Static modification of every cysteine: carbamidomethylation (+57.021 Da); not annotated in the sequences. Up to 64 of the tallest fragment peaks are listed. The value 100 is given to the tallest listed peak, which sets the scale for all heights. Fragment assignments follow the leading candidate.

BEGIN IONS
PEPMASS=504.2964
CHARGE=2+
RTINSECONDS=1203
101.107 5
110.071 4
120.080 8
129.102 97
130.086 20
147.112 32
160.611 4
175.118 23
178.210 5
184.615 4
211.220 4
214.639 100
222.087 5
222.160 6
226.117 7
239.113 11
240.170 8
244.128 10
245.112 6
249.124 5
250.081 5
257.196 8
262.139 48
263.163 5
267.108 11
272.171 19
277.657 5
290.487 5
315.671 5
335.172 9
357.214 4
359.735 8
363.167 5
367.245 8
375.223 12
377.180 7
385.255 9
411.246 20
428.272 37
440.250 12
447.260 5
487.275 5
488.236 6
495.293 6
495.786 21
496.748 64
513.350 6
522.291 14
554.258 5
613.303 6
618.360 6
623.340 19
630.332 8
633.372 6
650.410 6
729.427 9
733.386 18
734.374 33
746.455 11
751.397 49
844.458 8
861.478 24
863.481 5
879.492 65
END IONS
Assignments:
ion	m/z
y1 +K	147.112
y2 +D	262.139
y3 +L	375.223
y4 +F	522.291
y5 +T	623.340
y6 +Q	751.397
y7 +K	879.492
y7++	440.250
b2 +KK	257.196
b3 +Q	385.255
b5 +TF	633.372
b6 +L	746.455
b7 +D	861.478
y1-H2O	129.102
y1-NH3	130.086
y2-H2O	244.128
y2-NH3	245.112
y3-H2O	357.214
y6-H2O	733.386
y6-NH3	734.374
b2-NH3	240.170
b3-H2O	367.245
b6-NH3	729.427
b7-NH3	844.458
a1	101.107
precursor-H2O++	495.293
precursor-NH3++	495.786
int. TF	249.124
int. QTF	377.180
F immonium	120.080
Rank 1: KKQTFLDK
Confidence: 99%
Modified residues: none | Calculated mass: 1006.5811 Da | Bond coverage: 7 of 7 | Source protein: Alpha-glycosyltransferase-like protein Glycosyltransferase family 4 (Fjoh_2425, A5FH65) | Protein's organism: Flavobacterium johnsoniae | Stretches of unproven order: none

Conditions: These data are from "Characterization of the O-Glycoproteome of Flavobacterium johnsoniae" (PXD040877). The sample comes from Flavobacterium johnsoniae UW101. Experimental condition: strain: UW101; extract: SDS-PAGE gel bands, trypsin digest. Proteolysis was carried out with trypsin. Instrument used: Orbitrap Fusion Lumos.